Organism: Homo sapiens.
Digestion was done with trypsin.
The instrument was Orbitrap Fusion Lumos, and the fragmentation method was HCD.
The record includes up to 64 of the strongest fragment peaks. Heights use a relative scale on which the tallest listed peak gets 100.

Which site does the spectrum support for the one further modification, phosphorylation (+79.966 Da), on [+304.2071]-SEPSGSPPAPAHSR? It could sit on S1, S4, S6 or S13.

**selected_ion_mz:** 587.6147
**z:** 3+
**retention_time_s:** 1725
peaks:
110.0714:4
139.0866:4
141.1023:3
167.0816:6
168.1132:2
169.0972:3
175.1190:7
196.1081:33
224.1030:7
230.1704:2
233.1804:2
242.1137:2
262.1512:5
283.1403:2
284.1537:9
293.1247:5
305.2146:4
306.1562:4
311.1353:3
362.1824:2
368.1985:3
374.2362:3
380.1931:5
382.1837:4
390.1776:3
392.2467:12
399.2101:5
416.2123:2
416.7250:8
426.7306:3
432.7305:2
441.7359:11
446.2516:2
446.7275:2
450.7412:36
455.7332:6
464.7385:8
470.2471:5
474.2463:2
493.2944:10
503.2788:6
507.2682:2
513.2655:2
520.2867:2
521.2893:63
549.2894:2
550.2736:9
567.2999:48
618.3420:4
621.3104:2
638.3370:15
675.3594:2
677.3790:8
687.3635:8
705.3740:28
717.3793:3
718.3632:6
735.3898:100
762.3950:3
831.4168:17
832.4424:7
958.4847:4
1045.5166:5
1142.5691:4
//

Assigned site S6: [+304.2071]-SEPSGS[+79.9663]PPAPAHSR. There is a fit between b4 at 705.3740 and b5 at 762.3950 and S6, and none between b4 at 705.3740 and b5 at 762.3950 and S4. When tested against b1 at 392.2467, b2 at 521.2893 and b4 at 705.3740, the placement at S6 holds and the placement at S1 does not. The signal assigned to y5 at 567.2999, y6 at 638.3370 and y7 at 735.3898 is compatible with S6 and not with S13.

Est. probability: 0.99
Peak labels: imm(H) (110.0714) | internal-PA-CO (141.1023) | internal-PA (169.0972) | y1 (175.1190) | internal-PSG-H2O (224.1030) | internal-PSG (242.1137) | y2 (262.1512) | y5++ (284.1537) | intact tag (305.2146) | internal-PAH (306.1562) | y7++ (368.1985) | y3-NH3 (382.1837) | b1 (392.2467) | y3 (399.2101) | y8++ (416.7250) | y4 (470.2471) | internal-PAPAH (474.2463) | a2 (493.2944) | b2-H2O (503.2788) | b2 (521.2893) | y5-H2O (549.2894) | y5-NH3 (550.2736) | y5 (567.2999) | b3 (618.3420) | y6-NH3 (621.3104) | y6 (638.3370) | a4 (677.3790) | b4-H2O (687.3635) | b4 (705.3740) | y7-H2O (717.3793) | y7-NH3 (718.3632) | y7 (735.3898) | b5 (762.3950) | b6-H3PO4 (831.4168) | y8 (832.4424) | y10-H3PO4 (958.4847) | y11-H3PO4 (1045.5166) | y12-H3PO4 (1142.5691)